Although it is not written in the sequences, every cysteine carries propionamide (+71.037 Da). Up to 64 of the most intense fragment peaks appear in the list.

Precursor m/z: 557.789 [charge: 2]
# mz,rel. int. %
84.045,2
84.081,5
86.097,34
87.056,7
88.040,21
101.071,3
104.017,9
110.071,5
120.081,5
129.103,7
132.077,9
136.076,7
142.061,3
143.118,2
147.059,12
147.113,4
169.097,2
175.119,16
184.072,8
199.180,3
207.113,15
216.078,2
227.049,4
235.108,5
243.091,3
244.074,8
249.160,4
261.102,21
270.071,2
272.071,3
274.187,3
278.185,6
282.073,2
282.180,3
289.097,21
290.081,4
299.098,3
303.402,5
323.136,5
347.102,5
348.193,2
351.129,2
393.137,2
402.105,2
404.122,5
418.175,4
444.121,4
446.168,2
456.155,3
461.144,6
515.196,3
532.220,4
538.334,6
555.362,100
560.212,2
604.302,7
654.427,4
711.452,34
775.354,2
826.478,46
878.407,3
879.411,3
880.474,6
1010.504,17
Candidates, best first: {"NCDGVPALVR": 0.99}
Modifications: only the fixed ones | Elemental formula: C46H79N15O15S | Calculated mass: 1113.5601 Da | From protein: Catenin delta-1 (CTNND1, O60716) | Organism: Homo sapiens | Observed mass: 1113.563 Da
Ion assignments:
| m/z | ion |
|---|---|
| 86.10 | L/I immonium |
| 87.06 | a1+ |
| 88.04 | D immonium |
| 169.10 | int. PA |
| 175.12 | y1+ |
| 261.10 | a2+ |
| 272.07 | b2-NH3+ |
| 274.19 | y2+ |
| 278.19 | y5++ |
| 282.18 | int. PAL |
| 289.10 | b2+ |
| 290.08 | int. CD |
| 347.10 | int. CDG |
| 404.12 | b3+ |
| 444.12 | b4-NH3+ |
| 446.17 | int. CDGV |
| 461.14 | b4+ |
| 532.22 | a5+ |
| 538.33 | y5-NH3+ |
| 555.36 | y5+ |
| 560.21 | b5+ |
| 654.43 | y6+ |
| 711.45 | y7+ |
| 826.48 | y8+ |

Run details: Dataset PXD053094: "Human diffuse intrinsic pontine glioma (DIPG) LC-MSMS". Organism of origin: Homo sapiens. Recorded for this sample: material: anti-Flag immunoprecipitate from whole-cell lysate; extract: Flag affinity pull-down, SDS-PAGE gel bands. Protein digestion was performed with trypsin. Fragmentation by HCD; spectra measured on Q Exactive HF.